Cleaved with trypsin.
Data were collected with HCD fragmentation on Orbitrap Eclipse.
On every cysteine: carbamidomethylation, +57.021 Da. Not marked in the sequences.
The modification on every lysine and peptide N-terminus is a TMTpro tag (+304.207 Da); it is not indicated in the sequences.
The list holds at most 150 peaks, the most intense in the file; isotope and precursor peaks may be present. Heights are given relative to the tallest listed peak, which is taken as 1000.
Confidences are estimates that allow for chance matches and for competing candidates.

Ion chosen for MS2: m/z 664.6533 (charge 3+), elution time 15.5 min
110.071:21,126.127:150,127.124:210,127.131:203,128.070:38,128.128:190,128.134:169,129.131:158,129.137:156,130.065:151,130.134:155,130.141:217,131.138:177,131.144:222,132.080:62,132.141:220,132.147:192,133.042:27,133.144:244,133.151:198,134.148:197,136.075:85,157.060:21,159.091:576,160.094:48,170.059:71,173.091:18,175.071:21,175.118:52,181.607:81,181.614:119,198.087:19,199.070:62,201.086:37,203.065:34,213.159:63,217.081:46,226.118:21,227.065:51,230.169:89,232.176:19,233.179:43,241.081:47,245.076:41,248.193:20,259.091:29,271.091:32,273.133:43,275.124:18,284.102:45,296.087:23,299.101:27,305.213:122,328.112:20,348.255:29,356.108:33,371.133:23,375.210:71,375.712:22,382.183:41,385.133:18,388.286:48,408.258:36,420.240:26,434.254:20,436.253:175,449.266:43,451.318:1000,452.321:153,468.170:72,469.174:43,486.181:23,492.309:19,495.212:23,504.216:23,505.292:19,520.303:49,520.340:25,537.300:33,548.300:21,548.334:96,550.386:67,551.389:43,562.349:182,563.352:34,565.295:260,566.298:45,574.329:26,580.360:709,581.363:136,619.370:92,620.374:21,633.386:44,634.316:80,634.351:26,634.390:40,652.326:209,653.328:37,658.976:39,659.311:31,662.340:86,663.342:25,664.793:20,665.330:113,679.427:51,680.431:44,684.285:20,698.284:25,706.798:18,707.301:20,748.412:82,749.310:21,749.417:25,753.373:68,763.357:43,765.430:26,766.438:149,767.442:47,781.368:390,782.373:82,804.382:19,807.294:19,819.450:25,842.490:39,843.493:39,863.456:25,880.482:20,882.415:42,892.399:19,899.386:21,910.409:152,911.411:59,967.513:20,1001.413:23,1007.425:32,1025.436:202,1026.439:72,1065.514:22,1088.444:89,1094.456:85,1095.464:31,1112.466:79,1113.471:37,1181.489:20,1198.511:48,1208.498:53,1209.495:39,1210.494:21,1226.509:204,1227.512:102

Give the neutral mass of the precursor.
A neutral mass of 1990.938 Da follows from (m/z − 1.00728) × 3.

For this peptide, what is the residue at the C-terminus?
Lysine (K).

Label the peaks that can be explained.
y1 451.318; y2 580.360; y3 766.438; y4 880.482; y5 967.513; b1 436.253; b2 565.295; b3 652.326; b4 781.368; b5 910.409; b6 1025.436; b7 1112.466; b8 1226.509; y2-H2O 562.349; y3-NH3++ 375.210; y4-NH3 863.456; y6-NH3 1065.514; b3-H2O 634.316; b4-H2O 763.357; b5-H2O 892.399; b6-H2O 1007.425; b7-H2O 1094.456; b8-H2O 1208.498; a1 408.258; a2 537.300; a4 753.373; a5 882.415; a8 1198.511; prec-NH3+++ 658.976; int(DS-CO) 175.071; int(ES-H2O) 199.070; int(DS) 203.065; int(ES) 217.081; int(ED-H2O) 227.065; int(EE-H2O) 241.081; int(ED) 245.076; int(EE) 259.091; immonium W 159.091; cleaved tag 305.213; tag reporter 126.127; tag reporter 127.124; tag reporter 127.131; tag reporter 128.128; tag reporter 128.134; tag reporter 129.131; tag reporter 129.137; tag reporter 130.134; tag reporter 130.141; tag reporter 131.138; tag reporter 131.144; tag reporter 132.141; tag reporter 132.147; tag reporter 133.144; tag reporter 133.151; tag reporter 134.148; immonium W iso1 160.094; y3-NH3++ iso1 375.712; y1 iso1 452.321; y2-H2O iso1 563.352; b2 iso1 566.298; y2 iso1 581.363; b3 iso1 653.328; prec-NH3+++ iso1 659.311; y3 iso1 767.442; b4 iso1 782.373; b5 iso1 911.411; b6 iso1 1026.439; b7-H2O iso1 1095.464; b7 iso1 1113.471; b8-H2O iso1 1209.495; b8-H2O iso2 1210.494; b8 iso1 1227.512

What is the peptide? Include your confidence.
{"MESEEDSNWEK": 0.99}

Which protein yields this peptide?
Golgi phosphoprotein 3-like (GOLPH3L, Q9H4A5), residues 21 to 31.

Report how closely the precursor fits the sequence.
Compared with the calculated m/z (664.6552), the error amounts to -2.9 ppm.

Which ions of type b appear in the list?
b1, b2, b3, b4, b5, b6, b7 and b8.

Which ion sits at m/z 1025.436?
You are looking at b6 at m/z 1025.436, which corresponds to the first 6 residues (MESEED), charge 1+.